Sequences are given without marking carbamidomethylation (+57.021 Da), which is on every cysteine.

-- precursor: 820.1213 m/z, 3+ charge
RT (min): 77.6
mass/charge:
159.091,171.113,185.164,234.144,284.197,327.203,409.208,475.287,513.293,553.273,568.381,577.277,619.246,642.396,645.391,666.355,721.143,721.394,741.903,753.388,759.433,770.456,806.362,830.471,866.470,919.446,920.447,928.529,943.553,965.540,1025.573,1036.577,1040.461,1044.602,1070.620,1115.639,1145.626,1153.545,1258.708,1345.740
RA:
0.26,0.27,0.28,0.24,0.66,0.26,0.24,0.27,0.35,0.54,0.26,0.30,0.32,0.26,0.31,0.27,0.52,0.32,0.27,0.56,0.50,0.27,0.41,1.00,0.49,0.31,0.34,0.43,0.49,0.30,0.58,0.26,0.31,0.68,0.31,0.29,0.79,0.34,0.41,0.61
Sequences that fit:
* GILVNVFGGIVNCATIANGIVAASK	90%
PTMs: only the fixed ones | Elemental formula: C109H184N30O32S | Monoisotopic mass: 2457.3414 Da | Share of listed intensity explained: 31% | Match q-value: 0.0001 | Residues whose order the peaks leave open: G1-I2, V4-C13, G19-I20, V21-A23, S24-K25
Fragment annotation:
- b2, 171.11
- y2, 234.14
- b3, 284.20
- int(LVN), 327.20
- y5, 475.29
- y7, 645.39
- y8, 759.43
- y9, 830.47
- y10, 943.55
- y11, 1044.60
- y12, 1115.64
Likely interfering peptide: SAHSIGLMWWLLAR [z=2] - b6 553.27, b7 666.36, y9 1145.63, y10 1258.71, y11 1345.74

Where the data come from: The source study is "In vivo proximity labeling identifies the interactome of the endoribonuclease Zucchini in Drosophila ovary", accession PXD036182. The sample material stems from Drosophila melanogaster. Sample details: material: ovary; genotype: transgenic Zucchini-TurboID; treatment: bait: Zucchini-TurboID; extract: streptavidin-enriched biotinylated peptides. The proteins underwent trypsin digestion. Fragmentation: HCD; instrument: Orbitrap Eclipse.